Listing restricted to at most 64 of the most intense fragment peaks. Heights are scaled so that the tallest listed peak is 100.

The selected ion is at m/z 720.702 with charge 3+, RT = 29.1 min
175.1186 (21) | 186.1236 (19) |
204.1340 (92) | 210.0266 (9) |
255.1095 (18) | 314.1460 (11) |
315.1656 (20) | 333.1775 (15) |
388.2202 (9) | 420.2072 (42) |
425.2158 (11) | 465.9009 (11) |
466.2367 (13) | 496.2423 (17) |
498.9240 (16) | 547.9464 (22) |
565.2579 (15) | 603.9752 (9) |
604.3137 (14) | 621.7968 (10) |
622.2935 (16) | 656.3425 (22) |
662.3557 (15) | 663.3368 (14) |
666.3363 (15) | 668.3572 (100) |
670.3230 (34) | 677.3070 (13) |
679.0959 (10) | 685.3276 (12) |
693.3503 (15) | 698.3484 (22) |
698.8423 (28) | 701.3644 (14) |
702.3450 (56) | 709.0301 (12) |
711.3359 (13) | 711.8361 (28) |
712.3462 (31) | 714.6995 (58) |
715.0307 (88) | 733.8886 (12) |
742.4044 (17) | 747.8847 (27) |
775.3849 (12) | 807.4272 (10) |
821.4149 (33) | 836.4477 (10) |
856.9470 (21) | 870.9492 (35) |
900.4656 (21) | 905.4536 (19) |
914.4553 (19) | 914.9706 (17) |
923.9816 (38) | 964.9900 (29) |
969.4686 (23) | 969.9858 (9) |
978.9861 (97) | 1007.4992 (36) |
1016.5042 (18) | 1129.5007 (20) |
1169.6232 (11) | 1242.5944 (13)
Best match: [Acetyl]-DRPHEGTRPVHAVFVSEGK (prob. 45%)
Measured neutral mass: 2159.084 Da
Matched peaks:
175.1186 (21) "none" | 186.1236 (19) "y2-H2O" |
204.1340 (92) "y2" | 210.0266 (9) "none" |
255.1095 (18) "none" | 314.1460 (11) "b2" |
315.1656 (20) "y3-H2O" | 333.1775 (15) "y3" |
388.2202 (9) "none" | 420.2072 (42) "y4" |
425.2158 (11) "none" | 465.9009 (11) "none" |
466.2367 (13) "none" | 496.2423 (17) "b8(2+)" |
498.9240 (16) "none" | 547.9464 (22) "none" |
565.2579 (15) "none" | 603.9752 (9) "none" |
604.3137 (14) "none" | 621.7968 (10) "none" |
622.2935 (16) "none" | 656.3425 (22) "none" |
662.3557 (15) "none" | 663.3368 (14) "none" |
666.3363 (15) "y6" | 668.3572 (100) "y18(3+)" |
670.3230 (34) "none" | 677.3070 (13) "b5" |
679.0959 (10) "none" | 685.3276 (12) "none" |
693.3503 (15) "none" | 698.3484 (22) "b12(2+)" |
698.8423 (28) "none" | 701.3644 (14) "none" |
702.3450 (56) "none" | 709.0301 (12) "none" |
711.3359 (13) "none" | 711.8361 (28) "none" |
712.3462 (31) "none" | 714.6995 (58) "p-H2O(3+)" |
715.0307 (88) "p-NH3(3+)" | 733.8886 (12) "y14-NH3(2+)" |
742.4044 (17) "y14(2+)" | 747.8847 (27) "b13(2+)" |
775.3849 (12) "none" | 807.4272 (10) "none" |
821.4149 (33) "b14(2+)" | 836.4477 (10) "y8" |
856.9470 (21) "none" | 870.9492 (35) "b15(2+)" |
900.4656 (21) "none" | 905.4536 (19) "b16-H2O(2+)" |
914.4553 (19) "b16(2+)" | 914.9706 (17) "y17-H2O(2+)" |
923.9816 (38) "y17(2+)" | 964.9900 (29) "none" |
969.4686 (23) "none" | 969.9858 (9) "b17-H2O(2+)" |
978.9861 (97) "b17(2+)" | 1007.4992 (36) "b18(2+)" |
1016.5042 (18) "none" | 1129.5007 (20) "none" |
1169.6232 (11) "y11" | 1242.5944 (13) "none"

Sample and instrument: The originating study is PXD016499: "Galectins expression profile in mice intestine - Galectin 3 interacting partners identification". Sample source (organism): Mus musculus. The sample: strain: C57BL/6; material: jejunum enterocytes. Proteolysis was carried out with trypsin. Precursor fragmentation: HCD.